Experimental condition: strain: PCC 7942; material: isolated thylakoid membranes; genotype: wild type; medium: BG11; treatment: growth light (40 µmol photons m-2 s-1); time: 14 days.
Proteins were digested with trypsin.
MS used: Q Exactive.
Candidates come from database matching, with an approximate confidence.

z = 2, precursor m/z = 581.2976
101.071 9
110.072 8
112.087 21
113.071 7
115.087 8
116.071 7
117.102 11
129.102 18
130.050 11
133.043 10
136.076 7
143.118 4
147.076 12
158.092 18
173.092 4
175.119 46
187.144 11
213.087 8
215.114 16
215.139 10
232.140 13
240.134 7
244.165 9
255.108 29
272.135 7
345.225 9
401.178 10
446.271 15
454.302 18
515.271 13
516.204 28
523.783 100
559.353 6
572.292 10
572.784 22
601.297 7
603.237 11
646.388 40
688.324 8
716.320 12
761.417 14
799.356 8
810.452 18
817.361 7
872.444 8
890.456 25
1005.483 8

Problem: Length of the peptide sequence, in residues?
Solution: 10 amino acid residues.

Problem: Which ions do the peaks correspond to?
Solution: 112.087 immonium R-NH3, 158.092 y1-NH3, 175.119 y1, 187.144 int IT-CO, 215.114 y2-NH3, 215.139 int IT, 232.140 y2, 255.108 b2-NH3, 272.135 b2, 345.225 y3, 401.178 b3, 446.271 y4, 515.271 y9-NH3 2+, 516.204 b4, 523.783 y9 2+, 559.353 y5, 572.292 prec-H2O 2+, 572.784 prec-NH3 2+, 603.237 b5, 646.388 y6, 688.324 a6, 716.320 b6, 761.417 y7, 799.356 b7-H2O, 817.361 b7, 872.444 y8-H2O, 890.456 y8

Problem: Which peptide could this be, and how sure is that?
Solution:
#1 DREDSITLGR	0.99